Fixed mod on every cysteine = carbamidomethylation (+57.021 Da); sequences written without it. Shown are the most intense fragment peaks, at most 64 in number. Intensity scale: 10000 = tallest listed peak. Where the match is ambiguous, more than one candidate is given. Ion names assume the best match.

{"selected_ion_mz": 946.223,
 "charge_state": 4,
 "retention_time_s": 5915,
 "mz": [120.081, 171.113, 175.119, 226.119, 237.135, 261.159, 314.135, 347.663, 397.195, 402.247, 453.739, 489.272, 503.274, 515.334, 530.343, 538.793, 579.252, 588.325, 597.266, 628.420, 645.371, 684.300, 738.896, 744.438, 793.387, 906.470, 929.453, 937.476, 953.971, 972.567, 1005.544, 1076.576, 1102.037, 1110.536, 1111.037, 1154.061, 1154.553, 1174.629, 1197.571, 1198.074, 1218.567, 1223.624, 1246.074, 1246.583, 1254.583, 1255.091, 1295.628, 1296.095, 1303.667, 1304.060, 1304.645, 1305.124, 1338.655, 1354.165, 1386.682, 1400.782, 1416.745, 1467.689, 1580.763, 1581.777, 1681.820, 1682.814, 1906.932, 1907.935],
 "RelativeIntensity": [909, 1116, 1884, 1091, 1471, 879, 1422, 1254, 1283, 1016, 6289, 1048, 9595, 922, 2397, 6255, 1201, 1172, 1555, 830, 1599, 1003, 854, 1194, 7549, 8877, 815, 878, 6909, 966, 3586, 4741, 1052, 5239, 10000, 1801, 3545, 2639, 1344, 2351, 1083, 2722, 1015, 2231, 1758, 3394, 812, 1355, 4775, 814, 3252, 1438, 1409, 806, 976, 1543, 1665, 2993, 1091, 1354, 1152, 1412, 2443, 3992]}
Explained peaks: 175.12: y1 +R; 530.34: y4 +NLK; 645.37: y5 +D; 744.44: y6 +V; 1223.62: y10; 1338.66: y11 +D; 1467.69: y12 +E; 1580.76: y13 +I; 1681.82: y14 +T; 1906.93: y16 +PQ; 953.97: y16 2+; 1110.54: y19 2+ +PTD; 1154.06: y20 2+ +S; 1197.57: y21 2+ +S; 1254.58: y22 2+ +N; 237.14: b2 +VH; 597.27: b6; 347.66: b7 2+ +P; 793.39: b8 +V; 397.20: b8 2+; 906.47: b9 +I; 453.74: b9 2+; 1005.54: b10 +V; 503.27: b10 2+; 1076.58: b11 +A; 538.79: b11 2+; 588.33: b12 2+ +V; 1102.04: y19-NH3 2+; 1246.07: y22-NH3 2+; 1295.63: y23-NH3 2+; 579.25: b6-H2O; 171.11: int VA; 226.12: int PQ; 314.14: int PTD; 120.08: Imm-F; 1111.04: y19 2+ iso1; 1154.55: y20 2+ iso1; 1198.07: y21 2+ iso1; 1246.58: y22-NH3 2+ iso1; 1255.09: y22 2+ iso1; 1581.78: y13 iso1; 1682.81: y14 iso1; 1907.94: y16 iso1
Sequences that fit:
* VHSEGSPVIVAVVNSSPTDPQTIEDSMNFVDNLKR: high
Chemical formula: C162H261N45O57S | Monoisotopic mass: 3780.8629 Da | Cleavages seen: 22 of 34 | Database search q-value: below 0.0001 | Residues the ladder does not order: V1-H2, S3-S6, P17-D19, P20-Q21, S26-F29, N32-K34

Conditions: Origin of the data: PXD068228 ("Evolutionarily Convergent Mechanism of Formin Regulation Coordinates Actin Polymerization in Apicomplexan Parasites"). The sample comes from Toxoplasma gondii ME49. Sample details: strain: ME49; extract: in-gel tryptic digest. The proteins underwent trypsin digestion. Mass spectrometer used: Orbitrap Eclipse.